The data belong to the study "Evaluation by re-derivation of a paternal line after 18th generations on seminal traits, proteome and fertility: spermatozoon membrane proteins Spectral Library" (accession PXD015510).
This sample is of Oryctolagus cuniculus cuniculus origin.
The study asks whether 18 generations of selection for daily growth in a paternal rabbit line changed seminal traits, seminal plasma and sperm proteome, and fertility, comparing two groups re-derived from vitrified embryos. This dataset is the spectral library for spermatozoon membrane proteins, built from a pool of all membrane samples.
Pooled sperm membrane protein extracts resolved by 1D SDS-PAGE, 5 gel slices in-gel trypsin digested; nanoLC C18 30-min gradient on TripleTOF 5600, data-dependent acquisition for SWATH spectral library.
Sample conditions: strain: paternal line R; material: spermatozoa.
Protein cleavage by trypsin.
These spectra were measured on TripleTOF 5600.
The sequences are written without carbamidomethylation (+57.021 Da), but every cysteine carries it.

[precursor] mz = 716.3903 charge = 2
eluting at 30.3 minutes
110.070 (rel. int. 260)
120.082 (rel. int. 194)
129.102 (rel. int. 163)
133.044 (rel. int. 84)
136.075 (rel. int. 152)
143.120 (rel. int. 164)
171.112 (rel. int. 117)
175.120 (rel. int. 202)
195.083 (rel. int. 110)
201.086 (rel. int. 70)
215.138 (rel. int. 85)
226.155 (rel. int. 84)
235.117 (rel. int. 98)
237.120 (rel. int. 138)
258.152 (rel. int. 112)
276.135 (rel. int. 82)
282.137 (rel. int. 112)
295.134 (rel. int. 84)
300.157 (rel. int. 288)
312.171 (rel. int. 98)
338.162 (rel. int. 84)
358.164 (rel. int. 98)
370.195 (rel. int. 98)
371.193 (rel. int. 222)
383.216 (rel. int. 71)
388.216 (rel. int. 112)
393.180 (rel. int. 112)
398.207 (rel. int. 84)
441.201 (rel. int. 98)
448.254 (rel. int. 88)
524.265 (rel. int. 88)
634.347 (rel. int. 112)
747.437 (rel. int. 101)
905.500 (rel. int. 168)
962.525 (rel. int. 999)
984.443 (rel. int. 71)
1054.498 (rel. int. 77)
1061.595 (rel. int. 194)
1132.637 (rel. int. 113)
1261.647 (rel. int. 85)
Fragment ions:
y1	175.120
y4	448.254
y6	634.347
y7	747.437
y9	905.500
y10	962.525
y11	1061.595
y12	1132.637
b2	171.112
b3	300.157
b4	371.193
y2-H2O	258.152
a2	143.120
internal-EA	201.086
internal-TL	215.138
Possible identities: {"GIEAVGGTLSVTATR": 0.99}
Chemical formula: C60H106N18O22; Monoisotopic mass: 1430.7729 Da; Error: -4.8 ppm; Explained intensity: 53%; Bond coverage: 9 of 14; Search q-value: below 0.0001; Precursor neutral mass: 1430.766 Da; Order not fixed by the main ion series: G1-I2, G7-T8, S10-V11, T12-T14